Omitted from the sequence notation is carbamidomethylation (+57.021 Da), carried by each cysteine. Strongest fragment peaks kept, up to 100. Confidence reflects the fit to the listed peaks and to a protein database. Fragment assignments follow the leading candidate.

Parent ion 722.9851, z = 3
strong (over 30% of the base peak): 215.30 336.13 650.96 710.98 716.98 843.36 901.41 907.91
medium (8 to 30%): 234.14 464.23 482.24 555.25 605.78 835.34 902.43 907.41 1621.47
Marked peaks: 716.98 = precursor-H2O+++, 843.36 = y_16++, 901.41 = y_8+, 650.96 = y_18+++, 907.91 = y_17++ 13C, 336.13 = b_3-H2O+, 464.23 = b_4-H2O+, 234.14 = y_2+, 605.78 = y_11++, 907.41 = y_17++, 482.24 = b_4+, 555.25 = y_10++
Peptide call: ESHKSDGTDTAHSQNSNHSK [0.90]
Modifications: none; Elemental formula: C84H131N31O37; Error: +0.6 ppm; Intensity explained: 79%; Bond coverage: 7 of 19; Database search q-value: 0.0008; Protein: Uncharacterized protein (100118818, A0A7M7G3J6); Residues: 792-811; Residues the ladder does not order: E1-S2, S5-D9, A11-H12, S13-H18, S19-K20

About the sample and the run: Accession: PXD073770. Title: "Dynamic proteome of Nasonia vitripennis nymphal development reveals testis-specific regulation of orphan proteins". The sample was sourced from Nasonia vitripennis. The protein sample was treated with trypsin for digestion. Instrument for these spectra: Q Exactive HF.